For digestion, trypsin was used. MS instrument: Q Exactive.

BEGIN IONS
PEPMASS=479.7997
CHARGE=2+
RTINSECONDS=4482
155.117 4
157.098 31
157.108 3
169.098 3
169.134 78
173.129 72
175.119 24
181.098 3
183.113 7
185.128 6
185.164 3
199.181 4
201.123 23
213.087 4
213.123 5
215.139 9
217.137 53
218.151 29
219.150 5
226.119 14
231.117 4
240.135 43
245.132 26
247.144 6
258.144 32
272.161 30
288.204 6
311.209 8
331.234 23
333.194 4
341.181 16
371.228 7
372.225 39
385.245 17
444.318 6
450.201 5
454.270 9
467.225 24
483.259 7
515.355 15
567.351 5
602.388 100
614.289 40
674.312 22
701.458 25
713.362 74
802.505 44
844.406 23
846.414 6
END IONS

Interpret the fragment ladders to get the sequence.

The 2+ precursor at m/z 479.7997 corresponds to a neutral mass of 957.585 Da.

y series from the C-terminal end, starting value H2O + H+ (19.018):
y2 218.151: +199.133 = maybe A + K; order not shown
y3 331.234: +113.083 = L/I
y4 444.318: +113.084 = L/I
y5 515.355: +71.037 = A
y6 602.388: +87.033 = S
y7 701.458: +99.070 = V
y8 802.505: +101.047 = T
Step from the last y ion to MH+: 156.09 = maybe R, or G + V; order not shown

The b ions, taken from the N-terminus, build up from a proton (1.007):
b(n) 157.098: +156.091 = maybe R, or G + V; order not shown
b(n) 258.144: +101.046 = T

Combined: <gap 156.091>TVSALL<gap 199.133>. These steps give only the mass of each gap. L is written for L/I.

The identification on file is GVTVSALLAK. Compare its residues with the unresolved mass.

GV weighs 156.090, for the gap of 156.091.
AK weighs 199.132, for the gap of 199.133.
Its calculated mass is 957.586 Da, and the precursor gives 957.585.

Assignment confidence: confident, 99%
Assigned peaks: 157.098 [b2], 201.123 [y2-NH3], 218.151 [y2], 240.135 [b3-H2O], 258.144 [b3], 272.161 [internal SAL], 331.234 [y3], 371.228 [internal VSAL], 385.245 [internal SALL], 444.318 [y4], 515.355 [y5], 602.388 [y6], 701.458 [y7], 802.505 [y8]